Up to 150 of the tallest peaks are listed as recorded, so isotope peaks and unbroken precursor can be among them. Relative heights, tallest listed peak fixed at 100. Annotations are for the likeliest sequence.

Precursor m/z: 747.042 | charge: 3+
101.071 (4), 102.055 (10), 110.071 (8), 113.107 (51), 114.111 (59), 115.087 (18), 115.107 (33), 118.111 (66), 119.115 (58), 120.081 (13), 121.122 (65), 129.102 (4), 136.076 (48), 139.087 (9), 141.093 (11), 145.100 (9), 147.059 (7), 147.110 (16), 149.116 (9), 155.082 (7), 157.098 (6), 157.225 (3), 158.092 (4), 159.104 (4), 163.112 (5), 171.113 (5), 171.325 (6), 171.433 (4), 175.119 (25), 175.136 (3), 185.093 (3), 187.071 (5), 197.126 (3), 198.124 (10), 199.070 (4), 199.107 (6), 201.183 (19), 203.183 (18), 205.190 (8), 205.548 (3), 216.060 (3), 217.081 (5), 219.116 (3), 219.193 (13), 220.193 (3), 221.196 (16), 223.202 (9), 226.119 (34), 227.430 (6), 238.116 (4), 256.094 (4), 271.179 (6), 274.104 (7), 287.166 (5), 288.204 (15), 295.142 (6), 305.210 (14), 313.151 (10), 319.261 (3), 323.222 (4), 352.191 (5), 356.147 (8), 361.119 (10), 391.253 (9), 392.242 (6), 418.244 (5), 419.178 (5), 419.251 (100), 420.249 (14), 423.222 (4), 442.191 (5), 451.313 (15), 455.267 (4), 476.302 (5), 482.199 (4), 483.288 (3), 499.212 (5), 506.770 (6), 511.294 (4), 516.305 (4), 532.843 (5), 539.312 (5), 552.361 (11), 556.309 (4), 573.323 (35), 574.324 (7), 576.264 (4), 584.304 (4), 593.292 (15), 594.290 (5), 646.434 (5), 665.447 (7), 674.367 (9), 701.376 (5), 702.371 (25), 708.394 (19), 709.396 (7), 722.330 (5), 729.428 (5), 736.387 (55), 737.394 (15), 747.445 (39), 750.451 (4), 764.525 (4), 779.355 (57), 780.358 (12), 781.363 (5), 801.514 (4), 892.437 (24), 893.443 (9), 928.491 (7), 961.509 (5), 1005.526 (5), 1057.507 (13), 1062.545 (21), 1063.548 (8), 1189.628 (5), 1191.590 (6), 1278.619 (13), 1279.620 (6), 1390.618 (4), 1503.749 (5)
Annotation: imm(Q) = 101.07; imm(E) = 102.06; reporter ion = 113.11; reporter ion = 114.11; reporter ion = 115.11; reporter ion = 118.11; reporter ion = 119.12; reporter ion = 121.12; imm(Y) = 136.08; PG internal = 155.08; y1-NH3 = 158.09; GL internal = 171.11; y1 = 175.12; EG internal = 187.07; PQ-CO internal = 198.12; SE-H2O internal = 199.07; SE internal = 217.08; PQ internal = 226.12; SEG-H2O internal = 256.09; y2-NH3 = 271.18; SEG internal = 274.10; y2 = 288.20; PQS-H2O internal = 295.14; PQS internal = 313.15; GEC[Propionamide] internal = 361.12; C[Propionamide]MI internal = 419.18; b1 = 419.25; PQSE internal = 442.19; PQSEG internal = 499.21; b2 = 516.31; b3-NH3 = 556.31; b3 = 573.32; b3 isotope = 574.32; y4-NH3 = 576.26; y4 = 593.29; y4 isotope = 594.29; a4 = 708.39; a4 isotope = 709.40; y5 = 722.33; b4 = 736.39; b4 isotope = 737.39; y6 = 779.36; y6 isotope = 780.36; y6 2nd isotope = 781.36; y7 = 892.44; y7 isotope = 893.44; b6 = 961.51; y8 = 1005.53; y9 = 1062.55; y9 isotope = 1063.55; y10 = 1191.59; y11 = 1278.62; y11 isotope = 1279.62; y13 = 1503.75
Proposed sequence: [iTRAQ8plex]-NPGYPQSEGLLGEC[Propionamide]MIR, probability 60%

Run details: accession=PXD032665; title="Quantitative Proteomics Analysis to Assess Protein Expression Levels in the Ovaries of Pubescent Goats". Derived from Capra hircus. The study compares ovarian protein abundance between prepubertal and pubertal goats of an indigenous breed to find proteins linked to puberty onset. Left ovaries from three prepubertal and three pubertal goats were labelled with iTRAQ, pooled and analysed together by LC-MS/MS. Sample conditions: strain: Anhui white goat; material: ovary; itraq mix: prepubertal and pubertal ovaries. The enzyme used for digestion was trypsin. Instrument = Q Exactive HF.